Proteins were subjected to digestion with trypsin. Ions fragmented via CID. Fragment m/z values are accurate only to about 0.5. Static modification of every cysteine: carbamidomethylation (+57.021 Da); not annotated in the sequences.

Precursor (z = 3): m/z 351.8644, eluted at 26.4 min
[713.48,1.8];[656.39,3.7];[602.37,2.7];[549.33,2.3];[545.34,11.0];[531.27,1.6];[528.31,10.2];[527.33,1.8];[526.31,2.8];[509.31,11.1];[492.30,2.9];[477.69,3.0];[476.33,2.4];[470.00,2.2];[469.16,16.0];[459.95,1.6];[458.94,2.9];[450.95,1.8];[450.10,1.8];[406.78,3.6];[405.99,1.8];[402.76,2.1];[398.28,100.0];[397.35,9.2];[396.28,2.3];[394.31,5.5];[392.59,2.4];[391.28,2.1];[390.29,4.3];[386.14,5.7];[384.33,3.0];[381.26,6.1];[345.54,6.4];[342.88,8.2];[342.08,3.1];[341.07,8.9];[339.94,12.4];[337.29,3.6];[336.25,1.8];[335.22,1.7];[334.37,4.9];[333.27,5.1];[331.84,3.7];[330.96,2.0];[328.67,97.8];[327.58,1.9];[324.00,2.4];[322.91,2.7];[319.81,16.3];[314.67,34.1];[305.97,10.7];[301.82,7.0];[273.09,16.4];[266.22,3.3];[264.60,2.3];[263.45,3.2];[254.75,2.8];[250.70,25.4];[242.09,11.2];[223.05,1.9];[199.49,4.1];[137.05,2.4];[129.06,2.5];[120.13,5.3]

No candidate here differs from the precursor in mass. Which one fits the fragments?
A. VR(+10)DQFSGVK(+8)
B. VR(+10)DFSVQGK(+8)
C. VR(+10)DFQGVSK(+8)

Answer: C
The number of matched b and y ions is 14 for A, 11 for B and 18 for C.

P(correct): 99%
Assignments: [(242.09, "y2"), (398.28, "y4"), (526.31, "y5"), (337.29, "y6++"), (266.22, "b2"), (381.26, "b3"), (528.31, "b4"), (656.39, "b5"), (328.67, "b5++"), (406.78, "b7++"), (509.31, "y5-NH3"), (319.81, "b5-H2O++"), (120.13, "imm. F")]